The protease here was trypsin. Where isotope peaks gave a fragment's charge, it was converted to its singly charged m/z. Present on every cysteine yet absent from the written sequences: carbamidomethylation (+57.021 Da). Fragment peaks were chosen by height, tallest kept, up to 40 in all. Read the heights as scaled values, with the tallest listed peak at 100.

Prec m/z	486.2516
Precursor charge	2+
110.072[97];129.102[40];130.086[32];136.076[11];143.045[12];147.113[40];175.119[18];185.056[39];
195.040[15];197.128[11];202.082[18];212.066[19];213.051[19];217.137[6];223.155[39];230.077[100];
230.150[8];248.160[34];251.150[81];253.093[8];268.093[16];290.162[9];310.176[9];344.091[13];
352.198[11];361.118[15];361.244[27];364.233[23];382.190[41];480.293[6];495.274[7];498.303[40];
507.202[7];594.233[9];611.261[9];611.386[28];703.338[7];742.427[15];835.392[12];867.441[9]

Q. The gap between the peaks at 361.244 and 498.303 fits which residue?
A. A difference of 137.059 is observed; it matches histidine (H), residue mass 137.059.

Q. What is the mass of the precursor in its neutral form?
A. First m/z − 1.00728, then × 2: 970.489 Da.

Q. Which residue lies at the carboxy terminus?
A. K (lysine).

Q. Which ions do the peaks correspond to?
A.
- 110.072: Imm-H
- 129.102: y1-H2O
- 130.086: y1-NH3
- 147.113: y1
- 202.082: a2
- 212.066: b2-H2O
- 213.051: b2-NH3
- 223.155: IH-CO internal
- 230.077: b2
- 230.150: y2-H2O
- 248.160: y2
- 251.150: IH internal
- 344.091: b3-NH3
- 352.198: HIT internal
- 361.118: b3
- 361.244: y3
- 364.233: IHI internal
- 382.190: MIH internal
- 480.293: y4-H2O
- 495.274: MIHI internal
- 498.303: y4
- 594.233: b5-NH3
- 611.261: b5
- 611.386: y5
- 742.427: y6

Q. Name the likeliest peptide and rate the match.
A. DNMIHITK
P(correct): 0.99

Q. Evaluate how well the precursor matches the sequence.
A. Since the calculated m/z is 486.2526, the error works out to -2.0 ppm.

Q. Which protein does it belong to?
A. Ammonium transporter Rh type B (LOC118267745, A0A9R0DMB9, Spodoptera frugiperda), residues 92 to 99 (other genes whose proteins hold it: 1).